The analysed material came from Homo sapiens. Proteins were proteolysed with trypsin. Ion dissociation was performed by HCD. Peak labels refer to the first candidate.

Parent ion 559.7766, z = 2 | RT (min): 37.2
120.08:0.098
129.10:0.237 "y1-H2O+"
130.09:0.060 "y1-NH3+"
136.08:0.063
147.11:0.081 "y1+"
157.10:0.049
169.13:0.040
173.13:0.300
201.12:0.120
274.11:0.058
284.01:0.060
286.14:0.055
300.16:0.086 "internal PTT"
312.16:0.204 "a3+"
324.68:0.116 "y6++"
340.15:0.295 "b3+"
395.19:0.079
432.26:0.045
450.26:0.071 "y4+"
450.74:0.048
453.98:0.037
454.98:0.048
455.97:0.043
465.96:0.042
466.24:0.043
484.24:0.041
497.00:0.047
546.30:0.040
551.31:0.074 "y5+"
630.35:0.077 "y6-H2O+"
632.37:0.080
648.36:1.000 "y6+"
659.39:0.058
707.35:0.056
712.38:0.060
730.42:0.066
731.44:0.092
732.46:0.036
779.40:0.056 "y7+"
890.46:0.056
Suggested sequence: [-17.0265]-QDIMPTTTTK
ID confidence: 99%
Modifications: cyclisation to pyroglutamate on the N-terminus
Formula: C47H79N11O18S
Monoisotopic mass: 1117.5325 Da
Precursor error: +5.5 ppm
Share of listed intensity explained: 56%
Backbone bonds with an ion: 5 of 9
From protein: Stonin-2 (STON2, Q8WXE9)
Location: 629-638
Observed mass: 1117.539 Da
Residues the ladder does not order: Q1-I3